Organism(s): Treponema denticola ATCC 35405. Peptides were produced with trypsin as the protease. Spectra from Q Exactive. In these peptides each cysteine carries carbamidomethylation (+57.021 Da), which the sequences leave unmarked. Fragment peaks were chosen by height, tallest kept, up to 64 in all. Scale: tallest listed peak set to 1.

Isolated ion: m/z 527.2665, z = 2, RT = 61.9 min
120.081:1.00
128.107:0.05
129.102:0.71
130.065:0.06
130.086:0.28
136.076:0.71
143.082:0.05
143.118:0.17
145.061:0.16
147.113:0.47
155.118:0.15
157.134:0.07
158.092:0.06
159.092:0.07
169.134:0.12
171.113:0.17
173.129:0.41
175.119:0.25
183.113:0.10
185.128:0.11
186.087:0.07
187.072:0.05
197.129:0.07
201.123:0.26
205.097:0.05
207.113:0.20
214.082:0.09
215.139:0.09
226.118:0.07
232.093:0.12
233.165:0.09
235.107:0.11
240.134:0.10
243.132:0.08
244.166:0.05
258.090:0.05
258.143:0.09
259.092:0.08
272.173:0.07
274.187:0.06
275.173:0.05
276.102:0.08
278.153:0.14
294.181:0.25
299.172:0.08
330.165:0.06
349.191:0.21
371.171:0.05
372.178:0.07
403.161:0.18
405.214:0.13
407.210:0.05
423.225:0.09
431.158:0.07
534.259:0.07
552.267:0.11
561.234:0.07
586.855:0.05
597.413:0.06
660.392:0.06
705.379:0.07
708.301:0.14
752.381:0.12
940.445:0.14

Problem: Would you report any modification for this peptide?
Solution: No, there is none to report.

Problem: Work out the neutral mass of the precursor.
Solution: It is 1052.518 Da, since (m/z − 1.00728) × 2 gives that value.

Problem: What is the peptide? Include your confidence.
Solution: IGMSIEEFK
Confidence in the match: 99%
Alternatives: none

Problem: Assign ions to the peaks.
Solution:
F immonium	120.081
y1-H2O	129.102
y1-NH3	130.086
a2	143.118
y1	147.113
b2	171.113
int GMS-H2O	258.090
int GMS	276.102
y2	294.181
int SIE	330.165
b4-H2O	371.171
int IEE	372.178
y3-H2O	405.214
y3	423.225
y4-H2O	534.259
y4	552.267
y6	752.381
y8	940.445